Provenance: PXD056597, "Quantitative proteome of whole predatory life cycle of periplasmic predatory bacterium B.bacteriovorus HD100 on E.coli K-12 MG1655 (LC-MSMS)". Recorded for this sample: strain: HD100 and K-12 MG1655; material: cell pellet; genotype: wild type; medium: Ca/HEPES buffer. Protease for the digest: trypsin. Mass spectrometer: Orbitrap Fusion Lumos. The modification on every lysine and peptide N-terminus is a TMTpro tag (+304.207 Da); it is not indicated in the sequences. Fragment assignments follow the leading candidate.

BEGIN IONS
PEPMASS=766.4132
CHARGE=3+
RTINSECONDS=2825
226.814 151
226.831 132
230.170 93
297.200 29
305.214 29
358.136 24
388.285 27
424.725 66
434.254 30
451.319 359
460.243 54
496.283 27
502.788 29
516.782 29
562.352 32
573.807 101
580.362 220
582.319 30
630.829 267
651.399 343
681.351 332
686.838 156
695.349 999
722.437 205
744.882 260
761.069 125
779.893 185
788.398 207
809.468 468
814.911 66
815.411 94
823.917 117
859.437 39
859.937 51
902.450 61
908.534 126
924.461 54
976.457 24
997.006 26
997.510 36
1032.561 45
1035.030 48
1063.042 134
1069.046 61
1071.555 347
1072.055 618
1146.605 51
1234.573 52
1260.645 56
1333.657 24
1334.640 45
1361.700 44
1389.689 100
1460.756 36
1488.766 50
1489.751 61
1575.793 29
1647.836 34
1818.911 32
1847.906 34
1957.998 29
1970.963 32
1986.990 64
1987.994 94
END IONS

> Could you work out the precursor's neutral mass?
From (m/z − 1.00728) × 3 we get 2296.218 Da.

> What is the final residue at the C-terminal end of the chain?
The residue is lysine (K).

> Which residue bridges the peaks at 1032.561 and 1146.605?
The spacing comes out at 114.044. That corresponds to asparagine (N), residue mass 114.043.

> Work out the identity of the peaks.
b9^2: 695.349
y5: 809.468
y1: 451.319
y3: 651.399
b8^2: 630.829
b10^2: 744.882
y2: 580.362
b11^2: 788.398
y4: 722.437
b11-NH3^2: 779.893
b9-NH3^2: 686.838
y6: 908.534
b12^2: 823.917
b7^2: 573.807
b9: 1389.689
b12-NH3^2: 815.411
b4^2: 424.725
b12-H2O^2: 814.911
b5-NH3: 902.450
b8: 1260.645
b5^2: 460.243
b7: 1146.605
b13^2+i: 859.937
b10: 1488.766
b6: 1032.561
a9: 1361.700
b13^2: 859.437
a10: 1460.756
y2-H2O: 562.352
b1: 434.254
b11: 1575.793
tag ion: 305.214
b6^2: 516.782
internal NNE: 358.136

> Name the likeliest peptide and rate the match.
1) EREEALNNEVSAAEK [almost certain]

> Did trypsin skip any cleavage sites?
The number of missed sites is 1: after R2.

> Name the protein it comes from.
Adventurous gliding motility protein U (Bd0417, Q6MQP3), residues 426 to 440.

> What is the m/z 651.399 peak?
The signal at m/z 651.399 corresponds to y3, namely the last 3 residues (AEK), charge 1+.

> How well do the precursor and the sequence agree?
m/z calculated: 766.4125. Resulting error: +0.9 ppm.